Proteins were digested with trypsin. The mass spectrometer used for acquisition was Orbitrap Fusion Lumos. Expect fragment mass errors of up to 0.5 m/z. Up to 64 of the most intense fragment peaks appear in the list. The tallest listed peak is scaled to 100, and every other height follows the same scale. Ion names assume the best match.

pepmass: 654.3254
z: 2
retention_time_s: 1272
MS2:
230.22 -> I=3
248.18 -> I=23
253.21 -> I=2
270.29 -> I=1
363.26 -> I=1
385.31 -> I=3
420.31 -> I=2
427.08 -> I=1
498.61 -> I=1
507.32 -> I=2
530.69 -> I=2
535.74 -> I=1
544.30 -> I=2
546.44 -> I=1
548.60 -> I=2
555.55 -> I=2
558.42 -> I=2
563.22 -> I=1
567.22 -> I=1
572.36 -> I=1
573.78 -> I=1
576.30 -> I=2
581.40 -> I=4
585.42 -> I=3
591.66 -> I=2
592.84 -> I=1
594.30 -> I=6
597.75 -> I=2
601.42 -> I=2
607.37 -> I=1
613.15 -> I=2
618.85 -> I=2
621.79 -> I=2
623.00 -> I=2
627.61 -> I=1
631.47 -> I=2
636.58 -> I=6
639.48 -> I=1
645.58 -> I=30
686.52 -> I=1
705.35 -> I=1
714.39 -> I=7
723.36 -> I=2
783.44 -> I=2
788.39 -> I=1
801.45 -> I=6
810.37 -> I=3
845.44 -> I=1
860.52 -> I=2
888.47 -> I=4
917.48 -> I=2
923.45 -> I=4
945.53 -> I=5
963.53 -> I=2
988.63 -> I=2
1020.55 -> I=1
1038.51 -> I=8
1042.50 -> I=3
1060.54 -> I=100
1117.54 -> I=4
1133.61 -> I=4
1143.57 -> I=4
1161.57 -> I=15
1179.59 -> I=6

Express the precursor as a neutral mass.
Subtract 1.00728 from the m/z and multiply the result by 2: 1306.636 Da.

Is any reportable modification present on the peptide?
Modifications to report: none.

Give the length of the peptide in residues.
The peptide has 12 residues.

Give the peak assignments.
230.22 y2-H2O; 248.18 y2; 385.31 b3; 576.30 y6-H2O; 585.42 b5; 594.30 y6; 597.75 y11++; 645.58 parent-H2O++; 714.39 b6; 723.36 y7; 801.45 b7; 810.37 y8; 888.47 b8; 923.45 y9; 945.53 b9; 1038.51 y10; 1042.50 b10-H2O; 1060.54 b10; 1133.61 a11; 1143.57 b11-H2O; 1161.57 b11

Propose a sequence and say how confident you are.
LRDLSESSGDTK
P(correct): 0.99
Other contenders: n/a

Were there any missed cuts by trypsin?
1; cleavage was missed after R2.

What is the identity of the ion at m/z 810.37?
Ion: y8. m/z: 810.37. Corresponds to the last 8 residues (SESSGDTK), charge 1+.

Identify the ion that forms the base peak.
Ion b10 is the peak at m/z 1060.54: the first 10 residues (LRDLSESSGD), charge 1+.

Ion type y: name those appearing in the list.
y2, y6, y7, y8, y9, y10 and y11.